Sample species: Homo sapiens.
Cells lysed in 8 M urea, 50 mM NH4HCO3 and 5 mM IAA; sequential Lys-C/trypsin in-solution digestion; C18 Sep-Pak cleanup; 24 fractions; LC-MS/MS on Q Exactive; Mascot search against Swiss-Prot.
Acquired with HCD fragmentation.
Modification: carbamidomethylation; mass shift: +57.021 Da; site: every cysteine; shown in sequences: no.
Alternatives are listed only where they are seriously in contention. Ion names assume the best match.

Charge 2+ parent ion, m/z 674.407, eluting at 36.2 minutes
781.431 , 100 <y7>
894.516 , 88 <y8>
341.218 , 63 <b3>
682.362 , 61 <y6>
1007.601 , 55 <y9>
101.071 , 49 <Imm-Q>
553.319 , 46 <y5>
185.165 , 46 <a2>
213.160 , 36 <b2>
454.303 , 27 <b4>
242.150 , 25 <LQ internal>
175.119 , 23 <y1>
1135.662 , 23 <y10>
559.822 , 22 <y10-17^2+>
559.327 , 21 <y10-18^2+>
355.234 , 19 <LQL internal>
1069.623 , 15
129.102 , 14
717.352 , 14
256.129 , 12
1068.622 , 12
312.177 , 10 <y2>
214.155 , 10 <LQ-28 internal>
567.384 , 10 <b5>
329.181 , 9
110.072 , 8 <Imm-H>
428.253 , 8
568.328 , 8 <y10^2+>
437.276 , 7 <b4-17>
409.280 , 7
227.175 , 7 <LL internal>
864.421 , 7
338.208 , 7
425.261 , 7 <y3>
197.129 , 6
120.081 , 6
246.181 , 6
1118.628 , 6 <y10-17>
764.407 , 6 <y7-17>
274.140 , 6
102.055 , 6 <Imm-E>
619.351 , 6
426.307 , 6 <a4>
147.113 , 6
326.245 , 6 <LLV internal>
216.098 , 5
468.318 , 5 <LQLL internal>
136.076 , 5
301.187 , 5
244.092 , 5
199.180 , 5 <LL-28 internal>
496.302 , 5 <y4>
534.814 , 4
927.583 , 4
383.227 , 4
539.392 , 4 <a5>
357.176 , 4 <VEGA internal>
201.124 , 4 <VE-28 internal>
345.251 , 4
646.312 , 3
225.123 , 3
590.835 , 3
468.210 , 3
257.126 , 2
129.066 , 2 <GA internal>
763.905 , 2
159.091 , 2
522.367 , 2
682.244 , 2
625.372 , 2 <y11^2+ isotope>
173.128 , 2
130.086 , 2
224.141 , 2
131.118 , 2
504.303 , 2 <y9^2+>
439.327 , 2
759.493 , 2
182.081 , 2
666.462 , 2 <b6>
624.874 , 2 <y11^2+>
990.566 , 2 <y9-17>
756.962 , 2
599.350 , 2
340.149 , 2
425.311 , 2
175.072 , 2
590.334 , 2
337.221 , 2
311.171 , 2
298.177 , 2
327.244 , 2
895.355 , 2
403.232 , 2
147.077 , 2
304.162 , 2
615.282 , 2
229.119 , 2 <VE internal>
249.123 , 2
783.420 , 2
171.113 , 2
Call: VLQLLVEGALHR [confident, 99%]
Calculated mass: 1346.8034 Da
Bond coverage: 11 of 11
Protein: Integrator complex subunit 5 (INTS5, Q6P9B9)
Species: Homo sapiens
Observed mass: 1346.799 Da
Order taken from the database: none